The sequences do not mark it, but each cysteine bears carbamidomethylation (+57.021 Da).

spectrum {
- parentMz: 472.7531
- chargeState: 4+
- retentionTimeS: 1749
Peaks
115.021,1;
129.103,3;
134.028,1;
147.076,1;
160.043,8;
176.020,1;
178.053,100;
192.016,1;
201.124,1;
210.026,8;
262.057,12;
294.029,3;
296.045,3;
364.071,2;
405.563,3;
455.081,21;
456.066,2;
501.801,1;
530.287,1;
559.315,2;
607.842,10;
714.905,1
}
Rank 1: ADICTLPDTEKQIKKQ (confidence 0.90)
PTMs: only the fixed ones
Calculated mass: 1886.9772 Da
Precursor mass error: +3.2 ppm
Bonds covered: 6 of 15
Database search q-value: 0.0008
Taxon: Bos taurus
Precursor neutral mass: 1886.983 Da
Order not fixed by the main ion series: A1-I3, T5-L6, T9-K15
Labelled peaks: y1 147.076 | y8++ 501.801 | y9++ 559.315 | y10++ 607.842 | y10+++ 405.563 | y12++ 714.905 | y13+++ 530.287

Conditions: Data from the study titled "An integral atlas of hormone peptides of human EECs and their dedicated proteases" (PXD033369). Source species: Homo sapiens. Lysates: urea lysis, methanol/chloroform peptide extraction; supernatants acidified. Reduction/alkylation, Oasis HLB SPE. Nano-LC C18 (Poroshell 50 cm), 95 min gradient, Orbitrap Exploris 480 DDA, stepped HCD. The sample: genotype: wild type. Enzyme: none (no digestion step). Acquisition was done on Orbitrap Exploris 480.